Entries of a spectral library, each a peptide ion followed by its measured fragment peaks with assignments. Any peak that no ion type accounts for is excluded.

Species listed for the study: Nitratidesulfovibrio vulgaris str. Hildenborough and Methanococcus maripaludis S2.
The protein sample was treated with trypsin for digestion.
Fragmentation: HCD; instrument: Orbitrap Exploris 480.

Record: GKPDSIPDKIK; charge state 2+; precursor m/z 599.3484
  129.102,100 <y1-18>
  130.087,6 <y1-17>
  147.113,15 <y1>
  169.097,6 <b2-17>
  185.093,4 <int(PD-28)>
  186.124,36 <b2>
  213.087,9 <int(PD)>
  242.187,6 <y2-18>
  260.198,3 <y2>
  300.119,9 <int(PDS)>
  341.182,10 <int(KPD)>
  370.283,3 <y3-18>
  388.291,7 <y3>
  398.206,3 <b4>
  413.205,7 <int(PDSI)>
  497.785,7 <y9-18^2>
  506.788,97 <y9^2>
  590.335,14 <parent-18^2>
  625.281,3 <int(PDSIPD)>
  713.461,4 <y6>
  800.488,21 <y7>
  810.395,6 <b8>
  915.514,15 <y8>
  938.490,5 <b9>
  994.564,5 <y9-18>
  1012.569,80 <y9>
  1033.571,4 <b10-18>
Confidence: 99%